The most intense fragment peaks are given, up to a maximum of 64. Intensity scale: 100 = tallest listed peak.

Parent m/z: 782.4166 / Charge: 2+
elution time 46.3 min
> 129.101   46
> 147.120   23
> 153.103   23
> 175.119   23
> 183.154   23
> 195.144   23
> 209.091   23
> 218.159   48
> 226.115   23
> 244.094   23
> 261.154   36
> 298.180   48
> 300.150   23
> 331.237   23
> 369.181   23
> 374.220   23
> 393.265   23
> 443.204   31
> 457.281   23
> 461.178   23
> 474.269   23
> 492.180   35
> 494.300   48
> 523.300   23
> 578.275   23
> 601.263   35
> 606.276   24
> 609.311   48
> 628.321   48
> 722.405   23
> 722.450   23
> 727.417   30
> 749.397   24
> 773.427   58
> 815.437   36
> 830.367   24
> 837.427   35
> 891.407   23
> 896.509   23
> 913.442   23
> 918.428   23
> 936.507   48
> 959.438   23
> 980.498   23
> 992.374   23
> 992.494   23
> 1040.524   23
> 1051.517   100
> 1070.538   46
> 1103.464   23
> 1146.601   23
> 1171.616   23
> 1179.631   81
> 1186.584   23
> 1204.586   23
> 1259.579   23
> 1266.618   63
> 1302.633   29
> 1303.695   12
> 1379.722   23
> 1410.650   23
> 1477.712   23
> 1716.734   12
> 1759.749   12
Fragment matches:
129.101,y1-H2O
298.180,b3
331.237,y3
494.300,y4
628.321,b6
722.405,y6
773.427,prec-H2O^2+
837.427,y7
936.507,y8
1051.517,y9
1070.538,b10
1179.631,y10
1379.722,y12
Putative IDs:
- SPISKDVDLDYLAK (prob. 99%)
Elemental formula: C70H114N16O24
Calculated mass: 1562.8192 Da
Error: -0.3 ppm
Intensity explained: 32%
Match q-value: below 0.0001

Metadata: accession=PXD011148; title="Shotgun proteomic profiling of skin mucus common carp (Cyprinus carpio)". The sample material stems from Cyprinus carpio. Experimental condition: material: skin mucus; treatment: Ichthyophthirius multifiliis exposure by cohabitation; time: 9 days post-exposure; group: exposed 9 days. Proteins were digested with trypsin. The mass spectrometer was TripleTOF 5600.